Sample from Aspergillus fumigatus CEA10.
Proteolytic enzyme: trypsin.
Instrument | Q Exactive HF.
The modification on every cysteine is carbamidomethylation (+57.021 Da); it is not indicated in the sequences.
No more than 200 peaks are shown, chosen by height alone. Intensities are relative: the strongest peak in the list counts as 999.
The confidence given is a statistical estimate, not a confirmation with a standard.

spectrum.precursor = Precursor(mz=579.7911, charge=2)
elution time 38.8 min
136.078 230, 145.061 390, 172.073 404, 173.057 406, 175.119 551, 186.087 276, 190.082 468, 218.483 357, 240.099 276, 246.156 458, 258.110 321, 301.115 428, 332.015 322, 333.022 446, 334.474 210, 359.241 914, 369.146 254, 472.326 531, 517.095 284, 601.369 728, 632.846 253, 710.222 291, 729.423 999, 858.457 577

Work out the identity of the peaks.
175.119: y1, 246.156: y2, 359.241: y3, 472.326: y4, 601.369: y5, 729.423: y6, 173.057: b2, 301.115: b3, 145.061: a2, 186.087: int(GQ), 240.099: int(QE-H2O), 258.110: int(QE)

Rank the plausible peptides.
{"DGQEQEILAR": "99%"}

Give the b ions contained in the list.
b2 and b3.

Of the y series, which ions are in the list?
y1, y2, y3, y4, y5 and y6.

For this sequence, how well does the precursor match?
Since the calculated m/z is 579.7911, the error works out to 0.0 ppm.